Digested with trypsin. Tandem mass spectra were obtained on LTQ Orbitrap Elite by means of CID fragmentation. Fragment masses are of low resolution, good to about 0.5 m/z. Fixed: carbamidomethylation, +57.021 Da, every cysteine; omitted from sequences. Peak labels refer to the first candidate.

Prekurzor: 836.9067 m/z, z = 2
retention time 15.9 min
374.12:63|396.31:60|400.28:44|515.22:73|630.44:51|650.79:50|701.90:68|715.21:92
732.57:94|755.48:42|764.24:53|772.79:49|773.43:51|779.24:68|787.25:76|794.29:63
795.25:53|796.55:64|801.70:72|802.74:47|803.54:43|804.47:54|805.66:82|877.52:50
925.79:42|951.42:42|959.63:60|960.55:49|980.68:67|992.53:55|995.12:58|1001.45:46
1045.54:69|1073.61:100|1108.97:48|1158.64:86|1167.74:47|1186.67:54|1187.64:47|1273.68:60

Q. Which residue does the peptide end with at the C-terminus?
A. K, that is, lysine.

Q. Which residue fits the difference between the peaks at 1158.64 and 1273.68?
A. Peak-to-peak difference 115.04; matches aspartate (D), residue mass 115.03.

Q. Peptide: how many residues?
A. Peptide length = 14 residues.

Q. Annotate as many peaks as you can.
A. 400.28 [y3+], 630.44 [y5+], 959.63 [y8+], 1073.61 [y9+], 1186.67 [y10+], 374.12 [b3+], 1158.64 [b10+], 1273.68 [b11+], 1187.64 [y10+ isotope]

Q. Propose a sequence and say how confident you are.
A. {"[Formyl]-GQCIINSNKDDRPK": 0.85}

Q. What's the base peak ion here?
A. The ion y9+ accounts for m/z 1073.61: the last 9 residues (NSNKDDRPK), charge 1+.